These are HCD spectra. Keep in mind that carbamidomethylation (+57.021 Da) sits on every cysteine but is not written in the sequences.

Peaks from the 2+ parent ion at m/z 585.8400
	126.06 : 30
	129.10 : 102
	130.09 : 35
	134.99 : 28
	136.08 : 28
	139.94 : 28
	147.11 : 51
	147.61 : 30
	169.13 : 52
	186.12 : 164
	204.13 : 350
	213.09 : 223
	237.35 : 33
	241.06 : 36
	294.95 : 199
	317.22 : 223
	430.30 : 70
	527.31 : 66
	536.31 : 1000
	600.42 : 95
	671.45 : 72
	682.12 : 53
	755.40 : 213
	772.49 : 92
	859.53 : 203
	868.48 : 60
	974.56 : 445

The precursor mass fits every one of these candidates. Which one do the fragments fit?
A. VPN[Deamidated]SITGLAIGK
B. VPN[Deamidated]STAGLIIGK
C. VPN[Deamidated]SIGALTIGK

Option B. Looking at matched b and y ions, we get 7 for A, 10 for B and 7 for C.

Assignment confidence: 99%
Peaks accounted for:
m/z 129.10: y1-18
m/z 130.09: y1-17
m/z 147.11: y1
m/z 169.13: a2
m/z 186.12: y2-18
m/z 204.13: y2
m/z 213.09: internal PN[Deamidated]
m/z 317.22: y3
m/z 430.30: y4
m/z 527.31: y11-18^2
m/z 536.31: y11^2
m/z 600.42: y6
m/z 671.45: y7
m/z 772.49: y8
m/z 859.53: y9
m/z 974.56: y10